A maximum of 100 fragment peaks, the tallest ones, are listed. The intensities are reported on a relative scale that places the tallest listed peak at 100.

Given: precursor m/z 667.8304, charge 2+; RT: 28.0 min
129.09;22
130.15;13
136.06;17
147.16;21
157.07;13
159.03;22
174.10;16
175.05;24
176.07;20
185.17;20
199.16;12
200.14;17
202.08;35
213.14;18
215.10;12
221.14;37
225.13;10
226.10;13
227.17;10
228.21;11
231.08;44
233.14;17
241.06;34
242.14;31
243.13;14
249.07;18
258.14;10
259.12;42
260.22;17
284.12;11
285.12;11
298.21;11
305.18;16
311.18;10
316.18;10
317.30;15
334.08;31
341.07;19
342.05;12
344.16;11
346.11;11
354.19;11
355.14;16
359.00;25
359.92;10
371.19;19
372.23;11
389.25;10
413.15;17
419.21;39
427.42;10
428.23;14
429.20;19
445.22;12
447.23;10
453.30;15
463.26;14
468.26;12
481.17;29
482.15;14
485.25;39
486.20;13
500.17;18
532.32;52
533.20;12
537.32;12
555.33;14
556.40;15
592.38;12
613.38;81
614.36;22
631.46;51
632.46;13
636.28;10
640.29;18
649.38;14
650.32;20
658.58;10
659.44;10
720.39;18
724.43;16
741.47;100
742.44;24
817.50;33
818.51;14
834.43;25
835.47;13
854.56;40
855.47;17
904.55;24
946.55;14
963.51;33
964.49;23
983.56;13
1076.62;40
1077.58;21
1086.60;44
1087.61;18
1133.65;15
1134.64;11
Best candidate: FTCEIQGAPNVR, 99%
Mods: none; Neutral mass: 1333.646 Da; Stretches of unproven order: F1-T2, P9-V11
What each peak is:
- 175.05: y1
- 485.25: y4
- 556.40: y5
- 613.38: y6
- 741.47: y7
- 854.56: y8
- 983.56: y9
- 1086.60: y10
- 249.07: b2
- 481.17: b4
- 468.26: y4-NH3
- 724.43: y7-NH3
- 231.08: b2-H2O
- 334.08: b3-H2O
- 463.26: b4-H2O
- 221.14: a2
- 486.20: y4 13C
- 614.36: y6 13C
- 742.44: y7 13C
- 855.47: y8 13C
- 1087.61: y10 13C

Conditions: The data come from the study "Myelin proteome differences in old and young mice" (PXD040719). Origin (species): Mus musculus. Recorded for this sample: strain: C57BL/6J; material: sciatic nerve myelin fraction (pooled nerves); extract: myelin isolated by sucrose gradient ultracentrifugation. Proteolysis was carried out with trypsin. Recorded with HCD fragmentation (instrument: Orbitrap Fusion Lumos). Fragments were measured at unit resolution, so match them within 0.5 m/z.